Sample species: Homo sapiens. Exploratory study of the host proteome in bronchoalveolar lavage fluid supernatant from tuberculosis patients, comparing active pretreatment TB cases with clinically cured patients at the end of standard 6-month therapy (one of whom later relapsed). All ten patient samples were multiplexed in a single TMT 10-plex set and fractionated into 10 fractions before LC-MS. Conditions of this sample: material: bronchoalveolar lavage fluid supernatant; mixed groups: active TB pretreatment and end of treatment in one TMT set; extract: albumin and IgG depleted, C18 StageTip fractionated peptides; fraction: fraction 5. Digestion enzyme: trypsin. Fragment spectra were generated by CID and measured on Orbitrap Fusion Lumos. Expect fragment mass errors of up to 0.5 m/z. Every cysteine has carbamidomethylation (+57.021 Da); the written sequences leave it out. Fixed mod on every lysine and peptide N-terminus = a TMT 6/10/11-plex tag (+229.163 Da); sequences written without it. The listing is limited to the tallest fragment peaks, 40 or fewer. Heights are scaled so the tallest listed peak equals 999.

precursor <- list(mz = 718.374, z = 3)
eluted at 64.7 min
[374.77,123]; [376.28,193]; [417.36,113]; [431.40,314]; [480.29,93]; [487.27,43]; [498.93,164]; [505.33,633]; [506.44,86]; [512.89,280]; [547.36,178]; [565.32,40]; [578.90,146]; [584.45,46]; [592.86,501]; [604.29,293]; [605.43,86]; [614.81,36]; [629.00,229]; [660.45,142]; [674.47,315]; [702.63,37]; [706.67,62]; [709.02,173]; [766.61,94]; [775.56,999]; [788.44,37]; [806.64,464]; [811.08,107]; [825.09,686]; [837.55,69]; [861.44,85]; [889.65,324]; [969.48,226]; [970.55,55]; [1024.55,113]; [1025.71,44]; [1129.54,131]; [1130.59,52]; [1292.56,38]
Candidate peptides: {"IHGPNLYCYSDVEK": "confident, 99%"}
PTMs: only the fixed ones
Explained intensity: 78%
Bonds covered: 9 of 13
Source protein: Hemopexin (HPX, P02790)
Species: Homo sapiens
Neutral mass: 2152.100 Da
Stretches of unproven order: I1-H2, G3-N5, S10-D11
Annotation:
b5++ 374.77
y1 376.28
b6++ 431.40
b2 480.29
y2-H2O 487.27
y2 505.33
y2 iso1 506.44
b7++ 512.89
y7++ 565.32
b8++ 592.86
y3 604.29
y3 iso1 605.43
b9++ 674.47
b10-H2O++ 709.02
b11-H2O++ 766.61
b11++ 775.56
y5-H2O 788.44
b12++ 825.09
y12++ 837.55
b6 861.44
b13++ 889.65
y6 969.48
y6 iso1 970.55
b7 1024.55
b7 iso1 1025.71
y7 1129.54
y7 iso1 1130.59
y8 1292.56